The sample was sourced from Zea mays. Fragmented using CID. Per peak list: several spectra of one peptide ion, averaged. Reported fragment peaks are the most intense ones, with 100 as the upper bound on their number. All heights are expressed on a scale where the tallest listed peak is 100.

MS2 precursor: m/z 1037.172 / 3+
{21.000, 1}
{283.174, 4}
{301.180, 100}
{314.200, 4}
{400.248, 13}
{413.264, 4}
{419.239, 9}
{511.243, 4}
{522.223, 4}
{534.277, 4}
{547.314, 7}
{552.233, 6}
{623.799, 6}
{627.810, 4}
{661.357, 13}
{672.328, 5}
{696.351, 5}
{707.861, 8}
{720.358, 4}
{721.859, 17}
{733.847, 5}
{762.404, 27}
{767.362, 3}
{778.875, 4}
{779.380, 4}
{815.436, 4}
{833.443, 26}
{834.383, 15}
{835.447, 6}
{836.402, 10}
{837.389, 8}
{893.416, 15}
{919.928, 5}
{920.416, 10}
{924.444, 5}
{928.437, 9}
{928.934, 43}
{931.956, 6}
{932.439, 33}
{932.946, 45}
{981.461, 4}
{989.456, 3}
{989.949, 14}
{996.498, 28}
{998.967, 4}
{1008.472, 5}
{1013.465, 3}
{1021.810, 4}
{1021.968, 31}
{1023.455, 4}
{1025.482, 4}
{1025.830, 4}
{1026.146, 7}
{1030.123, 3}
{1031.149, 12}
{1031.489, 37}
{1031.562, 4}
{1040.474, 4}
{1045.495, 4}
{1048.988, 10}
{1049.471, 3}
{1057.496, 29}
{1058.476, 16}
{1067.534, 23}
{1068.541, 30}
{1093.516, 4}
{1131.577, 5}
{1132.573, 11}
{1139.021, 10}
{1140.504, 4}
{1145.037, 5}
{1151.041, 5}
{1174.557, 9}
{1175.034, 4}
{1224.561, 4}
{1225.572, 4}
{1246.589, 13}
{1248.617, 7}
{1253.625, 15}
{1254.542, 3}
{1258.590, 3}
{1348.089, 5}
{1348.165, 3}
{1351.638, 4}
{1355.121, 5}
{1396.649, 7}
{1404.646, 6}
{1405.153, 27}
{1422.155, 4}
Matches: {"GPLENLADHIADPVNN[Deamidated]NAWAYATNFVPGK": 0.40, "GPLENLADHIADPVN[Deamidated]NNAWAYATNFVPGK": 0.25, "GPLENLADHLADPVN[Deamidated]NNAWAYATNFVPGK": 0.25, "GPLENLADHIADPVNNN[Deamidated]AWAYATNFVPGK": 0.05}
Peaks accounted for, assuming the first:
301.180 y3+
400.248 y4+
547.314 y5+
661.357 y6+
762.404 y7+
833.443 y8+
996.498 y9+
1067.534 y10+
534.277 y10++
1253.625 y11+
834.383 y15++
932.439 y17++
989.949 y18++
1025.482 y19++
511.243 b5+
1131.577 b11+
1246.589 b12+
623.799 b12++
672.328 b13++
721.859 b14++
778.875 b15++
836.402 b16++
893.416 b17++
928.934 b18++
1021.968 b19++
1057.496 b20++
1139.021 b21++
1174.557 b22++
1405.153 b26++
283.174 y3-H2O+
815.436 y8-H2O+
981.461 y18-NH3++
1348.165 y25-H2O++
919.928 b18-H2O++
920.416 b18-NH3++
1013.465 b19-NH3++
1048.988 b20-NH3++
1396.649 b26-NH3++
1031.149 parent-H2O+++
1031.489 parent-NH3+++
779.380 b15++ iso1
932.946 y17++ iso1
1068.541 y10+ iso1